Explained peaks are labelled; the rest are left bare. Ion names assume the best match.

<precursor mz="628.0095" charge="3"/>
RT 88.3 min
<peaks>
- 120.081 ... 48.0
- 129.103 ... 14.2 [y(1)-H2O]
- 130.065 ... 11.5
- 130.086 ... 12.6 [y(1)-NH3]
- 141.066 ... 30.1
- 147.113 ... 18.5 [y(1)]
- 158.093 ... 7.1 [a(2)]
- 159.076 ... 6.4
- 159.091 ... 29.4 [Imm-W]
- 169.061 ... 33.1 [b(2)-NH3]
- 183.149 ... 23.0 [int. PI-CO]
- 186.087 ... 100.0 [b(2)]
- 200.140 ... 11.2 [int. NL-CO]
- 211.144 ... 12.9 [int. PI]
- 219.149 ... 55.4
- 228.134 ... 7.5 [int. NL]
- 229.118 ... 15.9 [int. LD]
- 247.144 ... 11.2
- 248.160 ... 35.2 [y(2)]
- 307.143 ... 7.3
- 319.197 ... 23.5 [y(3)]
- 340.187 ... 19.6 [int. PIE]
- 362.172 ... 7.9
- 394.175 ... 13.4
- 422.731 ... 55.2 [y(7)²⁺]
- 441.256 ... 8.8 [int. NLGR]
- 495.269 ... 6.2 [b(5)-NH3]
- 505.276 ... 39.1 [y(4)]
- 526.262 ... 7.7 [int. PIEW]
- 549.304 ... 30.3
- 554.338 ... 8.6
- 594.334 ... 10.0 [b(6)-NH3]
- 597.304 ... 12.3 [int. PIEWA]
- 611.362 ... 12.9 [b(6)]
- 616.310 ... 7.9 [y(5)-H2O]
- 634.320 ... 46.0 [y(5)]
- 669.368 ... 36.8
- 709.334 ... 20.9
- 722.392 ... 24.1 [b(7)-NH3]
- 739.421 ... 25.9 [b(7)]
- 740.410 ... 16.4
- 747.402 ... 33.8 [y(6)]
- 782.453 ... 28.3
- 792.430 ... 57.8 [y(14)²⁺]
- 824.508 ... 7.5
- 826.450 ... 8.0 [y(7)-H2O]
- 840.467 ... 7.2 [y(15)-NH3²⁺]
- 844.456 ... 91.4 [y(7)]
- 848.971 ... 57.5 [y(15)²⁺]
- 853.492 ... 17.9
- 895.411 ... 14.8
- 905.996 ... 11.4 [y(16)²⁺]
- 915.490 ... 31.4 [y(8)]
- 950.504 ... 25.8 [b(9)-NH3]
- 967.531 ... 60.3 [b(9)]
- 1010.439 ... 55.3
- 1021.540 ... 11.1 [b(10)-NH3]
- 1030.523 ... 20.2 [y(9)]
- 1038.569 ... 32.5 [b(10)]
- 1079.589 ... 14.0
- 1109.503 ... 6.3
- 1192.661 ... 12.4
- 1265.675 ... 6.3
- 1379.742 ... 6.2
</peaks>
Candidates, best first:
* ANLGRVQLDAPIEWATK | firm, 99%
Calculated monoisotopic mass: 1881.0108 Da
Error: -2.2 ppm
Intensity explained: 69%
From protein: 60 kDa SS-A/Ro ribonucleoprotein homolog (LOC113494479, A0A7E5VK22)
Position in protein: 507-523
Neutral mass: 1881.007 Da
Order not fixed by the main ion series: G4-V6

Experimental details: The sample was obtained from Trichoplusia ni. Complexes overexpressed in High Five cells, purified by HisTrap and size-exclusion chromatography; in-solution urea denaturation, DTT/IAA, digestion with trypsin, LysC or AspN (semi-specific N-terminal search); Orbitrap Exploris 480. Proteins were proteolysed with trypsin. Spectra from Orbitrap Exploris 480, fragmentation method HCD.